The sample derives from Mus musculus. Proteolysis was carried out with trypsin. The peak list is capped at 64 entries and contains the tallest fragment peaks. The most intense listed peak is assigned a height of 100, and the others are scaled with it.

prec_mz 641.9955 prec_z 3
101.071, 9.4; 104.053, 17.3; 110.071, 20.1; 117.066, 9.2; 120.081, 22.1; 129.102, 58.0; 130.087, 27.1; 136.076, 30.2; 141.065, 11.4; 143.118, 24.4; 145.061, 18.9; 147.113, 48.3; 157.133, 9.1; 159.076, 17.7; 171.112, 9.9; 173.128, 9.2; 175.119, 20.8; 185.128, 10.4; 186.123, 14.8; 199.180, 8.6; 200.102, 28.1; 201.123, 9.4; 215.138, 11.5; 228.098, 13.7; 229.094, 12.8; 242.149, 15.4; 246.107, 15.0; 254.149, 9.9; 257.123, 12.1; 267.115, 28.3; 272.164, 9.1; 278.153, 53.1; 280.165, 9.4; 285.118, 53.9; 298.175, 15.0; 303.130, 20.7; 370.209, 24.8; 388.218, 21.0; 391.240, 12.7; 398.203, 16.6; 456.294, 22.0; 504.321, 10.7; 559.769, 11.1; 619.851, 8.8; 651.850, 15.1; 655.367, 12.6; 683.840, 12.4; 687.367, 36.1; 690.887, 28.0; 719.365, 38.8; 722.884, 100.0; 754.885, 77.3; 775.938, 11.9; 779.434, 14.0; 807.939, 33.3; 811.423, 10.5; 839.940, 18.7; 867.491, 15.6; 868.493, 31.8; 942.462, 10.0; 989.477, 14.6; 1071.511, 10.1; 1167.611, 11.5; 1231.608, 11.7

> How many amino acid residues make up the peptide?
Residue count: 18.

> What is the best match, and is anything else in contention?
{"SGTGIAAM(ox)SVM(ox)RPELIMK": 0.99}

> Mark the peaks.
imm. M	104.053
a2	117.066
y1-H2O	129.102
y1-NH3	130.087
b2	145.061
y1	147.113
b3-H2O	228.098
int. GIA	242.149
b3	246.107
y2	278.153
b4-H2O	285.118
b4	303.130
y3	391.240
b5-H2O	398.203
y4	504.321
y12-CH4SO++	687.367
y12++	719.365
y13-CH4SO++	722.884
y13++	754.885
y15-CH4SO++	807.939
y14++	811.423
y15++	839.940